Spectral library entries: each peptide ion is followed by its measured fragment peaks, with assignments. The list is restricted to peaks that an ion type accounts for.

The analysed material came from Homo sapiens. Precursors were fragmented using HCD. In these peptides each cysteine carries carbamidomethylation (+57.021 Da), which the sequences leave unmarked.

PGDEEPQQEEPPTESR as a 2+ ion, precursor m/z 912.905
> 262.1539 (126) <y2>
> 270.1097 (85) <b3>
> 399.1526 (108) <b4>
> 510.1853 (90) <b5-H2O>
> 528.1965 (357) <b5>
> 589.2932 (94) <y5>
> 640.7922 (80) <y11-NH3 2+>
> 649.3126 (110) <y11 2+>
> 686.3536 (974) <y6>
> 815.3929 (215) <y7>
> 903.8978 (81) <precursor-H2O 2+>
> 904.3946 (122) <precursor-NH3 2+>
> 944.4443 (129) <y8>
> 1139.4486 (257) <b10>
> 1297.6108 (999) <y11>
ID confidence: 99%